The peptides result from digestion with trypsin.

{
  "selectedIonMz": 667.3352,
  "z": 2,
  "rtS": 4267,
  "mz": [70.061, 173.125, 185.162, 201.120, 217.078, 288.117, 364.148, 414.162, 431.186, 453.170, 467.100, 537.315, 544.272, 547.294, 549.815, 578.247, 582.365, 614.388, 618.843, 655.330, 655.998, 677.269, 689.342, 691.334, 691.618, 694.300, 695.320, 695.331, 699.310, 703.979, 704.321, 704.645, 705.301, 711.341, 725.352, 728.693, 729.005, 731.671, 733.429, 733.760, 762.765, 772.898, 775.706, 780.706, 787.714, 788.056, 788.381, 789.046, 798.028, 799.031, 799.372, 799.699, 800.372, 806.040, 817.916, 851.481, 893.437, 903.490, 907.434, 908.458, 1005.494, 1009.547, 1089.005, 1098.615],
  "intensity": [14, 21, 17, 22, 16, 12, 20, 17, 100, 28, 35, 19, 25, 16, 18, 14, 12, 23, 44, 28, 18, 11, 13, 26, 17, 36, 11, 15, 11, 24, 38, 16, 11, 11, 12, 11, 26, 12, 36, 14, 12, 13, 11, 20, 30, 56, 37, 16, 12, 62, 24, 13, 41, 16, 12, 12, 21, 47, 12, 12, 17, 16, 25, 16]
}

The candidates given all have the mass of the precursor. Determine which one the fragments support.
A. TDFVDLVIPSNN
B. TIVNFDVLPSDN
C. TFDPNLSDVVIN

Choice A (TDFVDLVIPSNN). Matched b and y ions stand at 7 for A, 0 for B and 1 for C.

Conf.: high
Peak identities:
217.078,b_2
364.148,b_3
414.162,y_4-NH3
431.186,y_4
544.272,y_5
578.247,b_5
691.334,b_6
903.490,b_8